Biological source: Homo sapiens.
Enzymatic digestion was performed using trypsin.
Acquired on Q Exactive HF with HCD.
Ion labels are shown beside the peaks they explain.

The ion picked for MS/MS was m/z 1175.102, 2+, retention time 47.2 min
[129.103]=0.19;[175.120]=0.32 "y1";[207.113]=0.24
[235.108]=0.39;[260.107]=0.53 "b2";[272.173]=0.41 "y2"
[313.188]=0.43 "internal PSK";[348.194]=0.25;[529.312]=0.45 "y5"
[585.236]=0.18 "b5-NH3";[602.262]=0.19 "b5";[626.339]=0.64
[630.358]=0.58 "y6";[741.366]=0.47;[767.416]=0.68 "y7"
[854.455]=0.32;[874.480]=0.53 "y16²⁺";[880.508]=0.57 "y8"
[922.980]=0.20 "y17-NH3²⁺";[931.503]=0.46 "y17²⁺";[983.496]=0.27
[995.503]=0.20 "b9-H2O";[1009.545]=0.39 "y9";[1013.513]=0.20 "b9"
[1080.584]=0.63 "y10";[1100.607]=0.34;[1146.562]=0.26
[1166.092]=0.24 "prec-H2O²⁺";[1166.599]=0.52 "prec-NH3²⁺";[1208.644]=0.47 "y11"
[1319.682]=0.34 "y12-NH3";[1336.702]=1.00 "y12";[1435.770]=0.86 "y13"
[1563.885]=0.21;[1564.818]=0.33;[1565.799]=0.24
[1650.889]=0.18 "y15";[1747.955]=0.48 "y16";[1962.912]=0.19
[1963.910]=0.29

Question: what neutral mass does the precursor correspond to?
2348.189 Da, found by subtracting 1.00728 from the m/z and multiplying the difference by 2.

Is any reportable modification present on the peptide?
None.

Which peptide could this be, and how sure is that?
MQLDNPSKVQQAELHTGSLPR [99%]

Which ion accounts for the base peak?
m/z 1336.702 is due to y12, that is, the last 12 residues (QQAELHTGSLPR), charge 1+.

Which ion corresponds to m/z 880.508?
The peak at m/z 880.508 belongs to y8, i.e. the last 8 residues (LHTGSLPR), charge 1+.

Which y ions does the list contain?
y1, y2, y5, y6, y7, y8, y9, y10, y11, y12, y13, y15, y16 and y17.